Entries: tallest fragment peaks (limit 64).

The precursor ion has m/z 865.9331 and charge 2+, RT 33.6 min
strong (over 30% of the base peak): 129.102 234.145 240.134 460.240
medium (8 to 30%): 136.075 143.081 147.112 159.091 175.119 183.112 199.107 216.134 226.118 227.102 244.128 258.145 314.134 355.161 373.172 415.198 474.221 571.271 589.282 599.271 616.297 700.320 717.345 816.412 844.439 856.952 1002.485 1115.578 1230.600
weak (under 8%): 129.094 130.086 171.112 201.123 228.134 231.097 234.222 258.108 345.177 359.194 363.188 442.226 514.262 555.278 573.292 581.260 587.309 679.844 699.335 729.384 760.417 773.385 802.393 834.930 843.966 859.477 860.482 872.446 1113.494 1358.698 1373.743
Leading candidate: (carb)-VTEKDIWVQEPESK
How sure: high, 99%
Alternatives: none close
PTMs: carbamylation on the N-terminus; Molecular formula: C76H119N19O27; Monoisotopic mass: 1729.8523 Da; Bonds covered: 13 of 13; Organism: Homo sapiens; Measured neutral mass: 1729.852 Da
Annotated peaks: {"y1-H2O": 129.102, "y1-NH3": 130.086, "b1": 143.081, "y1": 147.112, "imm W": 159.091, "int(EP-CO)": 199.107, "a2": 216.134, "b2-H2O": 226.118, "int(EP)": 227.102, "int(VQ)": 228.134, "int(TE)": 231.097, "y2": 234.145, "int(EK-H2O)": 240.134, "b2": 244.128, "int(QE)": 258.108, "int(EK)": 258.145, "int(PES)": 314.134, "a3": 345.177, "b3-H2O": 355.161, "int(TEK)": 359.194, "y3": 363.188, "b3": 373.172, "int(DIW)": 415.198, "y4-H2O": 442.226, "y4": 460.240, "int(TEKD)": 474.221, "y5-H2O": 571.271, "y5": 589.282, "b5-NH3": 599.271, "b5": 616.297, "y11++": 679.844, "y6-H2O": 699.335, "y6-NH3": 700.320, "y6": 717.345, "b6": 729.384, "y7": 816.412, "y8": 1002.485, "y9": 1115.578, "y10": 1230.600, "y11": 1358.698}

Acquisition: The sample analysed here came from Homo sapiens. Sample conditions: material: lung tissue; clinical group: lung squamous cell carcinoma tumor; method: label-free LC-MS/MS, Q Exactive, basic reversed-phase fractionation; fraction: bRPLC fraction 04. Peptides were produced with trypsin as the protease. Precursors were fragmented using HCD.